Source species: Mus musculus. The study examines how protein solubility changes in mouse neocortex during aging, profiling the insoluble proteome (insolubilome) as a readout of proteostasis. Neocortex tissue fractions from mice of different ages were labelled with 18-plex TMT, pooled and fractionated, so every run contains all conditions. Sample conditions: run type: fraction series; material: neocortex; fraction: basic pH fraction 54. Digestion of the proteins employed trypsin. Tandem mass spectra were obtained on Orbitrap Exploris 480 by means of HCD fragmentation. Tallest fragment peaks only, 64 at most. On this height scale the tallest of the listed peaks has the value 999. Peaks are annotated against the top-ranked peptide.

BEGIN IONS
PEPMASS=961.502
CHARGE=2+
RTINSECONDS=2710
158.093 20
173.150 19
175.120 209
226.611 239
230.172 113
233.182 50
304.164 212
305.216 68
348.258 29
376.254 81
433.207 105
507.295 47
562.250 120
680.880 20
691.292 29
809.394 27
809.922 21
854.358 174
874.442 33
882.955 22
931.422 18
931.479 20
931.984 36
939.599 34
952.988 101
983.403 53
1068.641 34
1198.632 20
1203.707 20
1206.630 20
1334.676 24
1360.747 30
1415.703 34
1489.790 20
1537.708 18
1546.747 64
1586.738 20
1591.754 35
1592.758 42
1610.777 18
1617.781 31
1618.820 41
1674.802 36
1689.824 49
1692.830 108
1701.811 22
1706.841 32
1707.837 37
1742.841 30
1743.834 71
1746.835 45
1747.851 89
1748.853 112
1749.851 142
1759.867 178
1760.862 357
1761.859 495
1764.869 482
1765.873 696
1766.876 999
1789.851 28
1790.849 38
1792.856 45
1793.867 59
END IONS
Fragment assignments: 175.120 y1; 304.164 y2; 433.207 y3; 562.250 y4; 691.292 y5; 854.358 y6; 983.403 y7; 1415.703 y8; 1546.747 y9; 376.254 b1; 507.295 b2; 939.599 b3; 1068.641 b4; 1360.747 b6; 680.880 b6^2; 1489.790 b7; 809.922 b8^2; 874.442 b9^2; 158.093 y1-NH3; 348.258 a1; 952.988 precursor-NH3^2; 305.216 intact tag
Ranking:
1. [+304.2071]-AMK[+304.2071]EYEEEER [almost certain]
PTMs: a TMTpro tag on the N-terminus and a TMTpro tag on K3
Elemental formula: C70[13C]14H134N16[15N]4O28S
Calculated monoisotopic mass: 1920.9748 Da
Bonds covered: 9 of 9
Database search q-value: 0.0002
Organism: Mus musculus
Order not fixed by the main ion series: none